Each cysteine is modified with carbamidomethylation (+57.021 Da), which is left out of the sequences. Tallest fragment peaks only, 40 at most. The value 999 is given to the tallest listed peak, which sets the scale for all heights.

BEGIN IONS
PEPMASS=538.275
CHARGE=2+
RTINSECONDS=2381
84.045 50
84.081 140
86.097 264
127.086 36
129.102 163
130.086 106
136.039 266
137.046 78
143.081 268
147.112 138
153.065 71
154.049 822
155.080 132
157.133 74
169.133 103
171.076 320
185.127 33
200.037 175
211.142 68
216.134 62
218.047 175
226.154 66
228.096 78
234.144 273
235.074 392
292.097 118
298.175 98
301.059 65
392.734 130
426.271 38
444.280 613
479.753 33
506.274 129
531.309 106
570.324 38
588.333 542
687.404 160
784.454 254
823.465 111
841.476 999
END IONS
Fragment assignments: 147.112 y1, 234.144 y2, 444.280 y4, 531.309 y5, 588.333 y6, 687.404 y7, 784.454 y8, 392.734 y8^2, 841.476 y9, 235.074 b2, 292.097 b3, 129.102 y1-18, 130.086 y1-17, 216.134 y2-18, 426.271 y4-18, 570.324 y6-18, 823.465 y9-18, 171.076 b2-64, 228.096 b3-64, 506.274 prec-64^2, 127.086 internal GP-28, 155.080 internal GP, 211.142 internal PL, 298.175 internal SPL, 84.081 immonium K-17, 86.097 immonium L/I
Peptide call: SM[+15.9949]GPVGSPLSK (confidence 99%)
PTMs: oxidation on M2; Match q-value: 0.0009; Measured neutral mass: 1074.535 Da; Specificity: one end was not made by the enzyme; Residues whose order the peaks leave open: S1-M2, P8-L9

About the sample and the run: Taxonomy: Mytilus edulis. The sample: material: digestive gland mitochondria; extract: phosphoprotein enrichment; treatment: hypoxia-reoxygenation (10 min anoxia, 15 min reoxygenation). Enzymatic digestion was performed using trypsin. Data acquired on Q Exactive.